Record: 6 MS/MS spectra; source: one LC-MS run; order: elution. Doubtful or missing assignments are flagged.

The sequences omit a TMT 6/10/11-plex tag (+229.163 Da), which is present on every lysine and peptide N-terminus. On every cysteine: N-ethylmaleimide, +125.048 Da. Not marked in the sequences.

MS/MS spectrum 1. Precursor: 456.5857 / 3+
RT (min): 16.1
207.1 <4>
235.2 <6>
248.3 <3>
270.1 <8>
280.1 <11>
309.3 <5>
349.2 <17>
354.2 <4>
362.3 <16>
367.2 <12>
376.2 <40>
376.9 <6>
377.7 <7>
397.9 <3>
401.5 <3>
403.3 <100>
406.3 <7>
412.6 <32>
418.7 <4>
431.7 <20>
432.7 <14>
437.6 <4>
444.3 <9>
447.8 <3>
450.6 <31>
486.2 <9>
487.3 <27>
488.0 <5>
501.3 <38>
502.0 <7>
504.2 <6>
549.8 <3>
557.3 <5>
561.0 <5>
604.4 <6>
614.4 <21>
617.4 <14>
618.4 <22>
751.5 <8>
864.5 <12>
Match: S(+27.99)VIGHLHPHGG (85%)
Formula: C58[13C]4H95N18[15N]O16 | Intensity explained: 57% | Taxon: Mus musculus | Order not fixed by the main ion series: S1-V2
Fragment ions:
207.1 <4> "?"
235.2 <6> "?"
248.3 <3> "?"
270.1 <8> "y3"
280.1 <11> "?"
309.3 <5> "y6++"
349.2 <17> "y4-H2O"
354.2 <4> "?"
362.3 <16> "?"
367.2 <12> "y4"
376.2 <40> "b5++"
376.9 <6> "?"
377.7 <7> "y7++"
397.9 <3> "?"
401.5 <3> "?"
403.3 <100> "?"
406.3 <7> "y8++"
412.6 <32> "b9+++"
418.7 <4> "?"
431.7 <20> "b10+++"
432.7 <14> "?"
437.6 <4> "?"
444.3 <9> "b2"
447.8 <3> "?"
450.6 <31> "p-H2O+++"
486.2 <9> "?"
487.3 <27> "?"
488.0 <5> "?"
501.3 <38> "b7++"
502.0 <7> "?"
504.2 <6> "y5"
549.8 <3> "b8++"
557.3 <5> "b3"
561.0 <5> "?"
604.4 <6> "?"
614.4 <21> "b4"
617.4 <14> "y6"
618.4 <22> "b9++"
751.5 <8> "b5"
864.5 <12> "b6"

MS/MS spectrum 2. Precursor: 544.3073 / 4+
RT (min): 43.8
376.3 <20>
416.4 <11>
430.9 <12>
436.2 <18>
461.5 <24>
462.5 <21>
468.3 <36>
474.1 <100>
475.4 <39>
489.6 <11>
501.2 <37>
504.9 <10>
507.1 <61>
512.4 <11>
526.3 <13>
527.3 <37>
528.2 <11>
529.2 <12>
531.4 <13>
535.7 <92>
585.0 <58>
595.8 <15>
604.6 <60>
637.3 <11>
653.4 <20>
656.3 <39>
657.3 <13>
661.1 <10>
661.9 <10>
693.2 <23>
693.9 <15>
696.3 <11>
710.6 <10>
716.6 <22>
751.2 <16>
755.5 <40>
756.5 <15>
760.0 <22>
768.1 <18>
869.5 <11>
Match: no confident match

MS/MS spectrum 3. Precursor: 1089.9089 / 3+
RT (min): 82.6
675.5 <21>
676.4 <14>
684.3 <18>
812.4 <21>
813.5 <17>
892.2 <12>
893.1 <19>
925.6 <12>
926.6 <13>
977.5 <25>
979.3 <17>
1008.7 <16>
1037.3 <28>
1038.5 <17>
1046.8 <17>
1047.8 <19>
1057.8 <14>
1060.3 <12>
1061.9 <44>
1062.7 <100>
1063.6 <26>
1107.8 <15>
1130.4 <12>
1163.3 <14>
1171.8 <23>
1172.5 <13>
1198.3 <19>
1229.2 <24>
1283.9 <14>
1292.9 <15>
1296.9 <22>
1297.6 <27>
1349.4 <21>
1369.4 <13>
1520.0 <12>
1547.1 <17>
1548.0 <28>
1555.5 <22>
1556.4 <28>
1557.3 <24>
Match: CLLQIQASSGENKYSGTLDCAK at M+1 (55%)
Fragment ions:
675.5 <21> "y3"
676.4 <14> "?"
684.3 <18> "b3"
812.4 <21> "b4"
813.5 <17> "?"
892.2 <12> "y11++"
893.1 <19> "?"
925.6 <12> "b5"
926.6 <13> "?"
977.5 <25> "?"
979.3 <17> "?"
1008.7 <16> "?"
1037.3 <28> "?"
1038.5 <17> "?"
1046.8 <17> "?"
1047.8 <19> "?"
1057.8 <14> "?"
1060.3 <12> "b14++"
1061.9 <44> "y7"
1062.7 <100> "?"
1063.6 <26> "?"
1107.8 <15> "y16++"
1130.4 <12> "?"
1163.3 <14> "?"
1171.8 <23> "y17++"
1172.5 <13> "?"
1198.3 <19> "?"
1229.2 <24> "?"
1283.9 <14> "?"
1292.9 <15> "?"
1296.9 <22> "b19++"
1297.6 <27> "?"
1349.4 <21> "?"
1369.4 <13> "?"
1520.0 <12> "?"
1547.1 <17> "?"
1548.0 <28> "?"
1555.5 <22> "?"
1556.4 <28> "?"
1557.3 <24> "?"

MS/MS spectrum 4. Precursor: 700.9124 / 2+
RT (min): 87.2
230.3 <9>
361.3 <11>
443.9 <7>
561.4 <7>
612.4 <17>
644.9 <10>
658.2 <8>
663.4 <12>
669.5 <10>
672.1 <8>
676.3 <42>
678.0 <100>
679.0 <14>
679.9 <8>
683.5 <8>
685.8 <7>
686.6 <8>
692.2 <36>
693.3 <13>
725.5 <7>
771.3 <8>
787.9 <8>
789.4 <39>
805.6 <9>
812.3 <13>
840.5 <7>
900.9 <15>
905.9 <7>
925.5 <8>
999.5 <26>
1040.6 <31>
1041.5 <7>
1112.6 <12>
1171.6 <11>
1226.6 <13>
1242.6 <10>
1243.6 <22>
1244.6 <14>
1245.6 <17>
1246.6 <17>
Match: MSLS(+27.99)LPLINR (65%); alternatively MS(+27.99)LSLPLINR (25%)
Taxon: Mus musculus
Fragment ions for the leading candidate:
230.3 <9> "?"
361.3 <11> "b1"
443.9 <7> "?"
561.4 <7> "b3"
612.4 <17> "y5"
644.9 <10> "?"
658.2 <8> "b4-H2O"
663.4 <12> "?"
669.5 <10> "?"
672.1 <8> "?"
676.3 <42> "b4"
678.0 <100> "?"
679.0 <14> "?"
679.9 <8> "?"
683.5 <8> "?"
685.8 <7> "?"
686.6 <8> "?"
692.2 <36> "p-H2O++"
693.3 <13> "?"
725.5 <7> "y6"
771.3 <8> "b5-H2O"
787.9 <8> "?"
789.4 <39> "b5"
805.6 <9> "?"
812.3 <13> "?"
840.5 <7> "y7"
900.9 <15> "?"
905.9 <7> "?"
925.5 <8> "?"
999.5 <26> "b7"
1040.6 <31> "y9"
1041.5 <7> "y9 13C"
1112.6 <12> "b8"
1171.6 <11> "?"
1226.6 <13> "b9"
1242.6 <10> "?"
1243.6 <22> "?"
1244.6 <14> "?"
1245.6 <17> "?"
1246.6 <17> "?"

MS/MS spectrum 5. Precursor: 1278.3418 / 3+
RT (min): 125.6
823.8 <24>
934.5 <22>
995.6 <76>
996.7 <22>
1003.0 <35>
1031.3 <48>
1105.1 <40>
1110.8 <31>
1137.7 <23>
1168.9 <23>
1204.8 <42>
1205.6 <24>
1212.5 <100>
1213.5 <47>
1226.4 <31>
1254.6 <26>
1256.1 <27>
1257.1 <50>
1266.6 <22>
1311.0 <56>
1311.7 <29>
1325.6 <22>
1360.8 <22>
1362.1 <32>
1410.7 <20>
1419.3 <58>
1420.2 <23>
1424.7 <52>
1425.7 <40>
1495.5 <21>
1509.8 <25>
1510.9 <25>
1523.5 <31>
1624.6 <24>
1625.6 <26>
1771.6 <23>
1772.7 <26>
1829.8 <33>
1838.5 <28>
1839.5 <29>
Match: DVQNTFYDIVAEFGPMEHTQAVDYVKK at M+1 (99%)
Formula: C166[13C]12H270N37[15N]3O51S | Intensity explained: 63% | Taxon: Mus musculus | Order not fixed by the main ion series: D1-T5, Y7-D8, P15-H18, T19-V22, Y24-K27
Fragment ions:
823.8 <24> "?"
934.5 <22> "b6"
995.6 <76> "y4"
996.7 <22> "y4 13C"
1003.0 <35> "y13++"
1031.3 <48> "y14++"
1105.1 <40> "y15++"
1110.8 <31> "y5"
1137.7 <23> "?"
1168.9 <23> "y16++"
1204.8 <42> "y17++"
1205.6 <24> "?"
1212.5 <100> "b8 or b19++"
1213.5 <47> "?"
1226.4 <31> "?"
1254.6 <26> "y18++"
1256.1 <27> "?"
1257.1 <50> "?"
1266.6 <22> "?"
1311.0 <56> "y19++"
1311.7 <29> "?"
1325.6 <22> "b9"
1360.8 <22> "?"
1362.1 <32> "b22++"
1410.7 <20> "?"
1419.3 <58> "b23++"
1420.2 <23> "?"
1424.7 <52> "b10"
1425.7 <40> "b10 13C"
1495.5 <21> "?"
1509.8 <25> "y9"
1510.9 <25> "y9 13C"
1523.5 <31> "y22++"
1624.6 <24> "b12"
1625.6 <26> "b12 13C"
1771.6 <23> "?"
1772.7 <26> "?"
1829.8 <33> "?"
1838.5 <28> "?"
1839.5 <29> "?"

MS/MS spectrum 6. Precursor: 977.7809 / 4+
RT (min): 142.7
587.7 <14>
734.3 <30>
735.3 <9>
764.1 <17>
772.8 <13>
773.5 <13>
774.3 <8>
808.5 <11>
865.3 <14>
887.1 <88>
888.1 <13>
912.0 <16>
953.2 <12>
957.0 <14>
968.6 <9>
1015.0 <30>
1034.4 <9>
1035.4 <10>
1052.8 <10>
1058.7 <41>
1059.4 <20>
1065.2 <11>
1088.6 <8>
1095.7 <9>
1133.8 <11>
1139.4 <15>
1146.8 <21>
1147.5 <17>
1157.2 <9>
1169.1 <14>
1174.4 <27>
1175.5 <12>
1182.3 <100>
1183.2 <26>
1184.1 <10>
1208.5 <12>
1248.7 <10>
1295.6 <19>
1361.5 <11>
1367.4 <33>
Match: STVLSEPVLFLKPSTAYAPEGSPVLMPAYCR at M+1 (90%)
Formula: C174[13C]8H286N38[15N]2O50S2 | Intensity explained: 52% | Taxon: Mus musculus | Order not fixed by the main ion series: S1-K12, P13-A16, P19-E20, G21-S22, P23-L25, P27-R31
Fragment ions:
587.7 <14> "y9++"
734.3 <30> "y5"
735.3 <9> "y5 13C"
764.1 <17> "?"
772.8 <13> "y13++"
773.5 <13> "?"
774.3 <8> "?"
808.5 <11> "y14++"
865.3 <14> "y6"
887.1 <88> "b12++"
888.1 <13> "?"
912.0 <16> "?"
953.2 <12> "?"
957.0 <14> "?"
968.6 <9> "?"
1015.0 <30> "?"
1034.4 <9> "?"
1035.4 <10> "?"
1052.8 <10> "?"
1058.7 <41> "?"
1059.4 <20> "?"
1065.2 <11> "b16++"
1088.6 <8> "?"
1095.7 <9> "?"
1133.8 <11> "?"
1139.4 <15> "?"
1146.8 <21> "b17++"
1147.5 <17> "?"
1157.2 <9> "?"
1169.1 <14> "?"
1174.4 <27> "y9"
1175.5 <12> "y9 13C"
1182.3 <100> "b18++"
1183.2 <26> "?"
1184.1 <10> "?"
1208.5 <12> "?"
1248.7 <10> "?"
1295.6 <19> "b20++"
1361.5 <11> "?"
1367.4 <33> "b22++"

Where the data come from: The sample analysed here came from Mus musculus. The study developed a mass spectrometric method to detect selenium incorporated into proteins in place of sulfur, focusing on thermogenic adipose tissue in mice. It examined facultative selenocysteine incorporation at cysteine sites such as UCP1 C253 and the effect of dietary selenium supplementation. Protease used: trypsin. Fragment spectra were generated by CID and measured on LTQ Orbitrap Velos. Expect fragment mass errors of up to 0.5 m/z.